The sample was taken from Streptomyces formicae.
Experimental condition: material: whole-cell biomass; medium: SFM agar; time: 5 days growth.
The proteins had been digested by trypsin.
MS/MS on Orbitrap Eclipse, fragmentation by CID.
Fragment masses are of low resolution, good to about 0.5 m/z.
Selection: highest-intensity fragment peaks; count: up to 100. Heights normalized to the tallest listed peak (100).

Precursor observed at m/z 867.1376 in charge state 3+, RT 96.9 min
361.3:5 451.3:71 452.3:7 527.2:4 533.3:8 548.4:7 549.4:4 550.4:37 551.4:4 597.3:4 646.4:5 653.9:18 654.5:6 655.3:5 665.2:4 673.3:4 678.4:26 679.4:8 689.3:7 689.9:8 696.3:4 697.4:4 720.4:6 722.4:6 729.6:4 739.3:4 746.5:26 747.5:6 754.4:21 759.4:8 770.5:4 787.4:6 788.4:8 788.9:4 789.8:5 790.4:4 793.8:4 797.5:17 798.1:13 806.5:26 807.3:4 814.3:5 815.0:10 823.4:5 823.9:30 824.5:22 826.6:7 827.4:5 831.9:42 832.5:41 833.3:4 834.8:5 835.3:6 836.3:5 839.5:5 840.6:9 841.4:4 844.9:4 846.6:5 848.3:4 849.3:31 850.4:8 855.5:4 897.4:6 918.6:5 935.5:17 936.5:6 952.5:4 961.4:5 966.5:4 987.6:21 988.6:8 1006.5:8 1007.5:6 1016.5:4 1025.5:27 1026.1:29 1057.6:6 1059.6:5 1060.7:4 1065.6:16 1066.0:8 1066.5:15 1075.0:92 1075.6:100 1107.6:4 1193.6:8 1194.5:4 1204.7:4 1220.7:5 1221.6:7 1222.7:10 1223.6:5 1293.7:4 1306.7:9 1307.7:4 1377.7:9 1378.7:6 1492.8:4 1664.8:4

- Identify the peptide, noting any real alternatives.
  1. [+304.2071]-SSWGPFVQLADTAEQQVK[+304.2071], 99%

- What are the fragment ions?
  1075.0 is b17 2+; 451.3 is y1; 550.4 is y2; 823.9 is b13-H2O 2+; 1025.5 is b16 2+; 806.5 is y4; 678.4 is y3; 653.9 is b9 2+; 797.5 is b12 2+; 935.5 is y5; 1065.6 is b7; 1222.7 is y8; 1306.7 is b9; 1377.7 is b10; 788.4 is b12-H2O 2+; 1006.5 is y6; 1193.6 is b8; 1066.0 is b17-H2O 2+; 679.4 is y3 M+1; 452.3 is y1 M+1; 722.4 is b4; 936.5 is y5 M+1; 1378.7 is b10 M+1; 1007.5 is y6 M+1; 1223.6 is y8 M+1; 1664.8 is b13; 1492.8 is b11; 1194.5 is b8 M+1; 966.5 is b6; 807.3 is y4 M+1; 1107.6 is y7; 551.4 is y2 M+1; 1204.7 is y8-H2O; 1307.7 is b9 M+1; 1293.7 is y9

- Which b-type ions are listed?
  b4, b6, b7, b8, b9, b10, b11, b12, b13, b16 and b17.

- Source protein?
  Peptidase, M13 family (PepO) (KY5_7856, A0A291QN07), residues 40 to 57.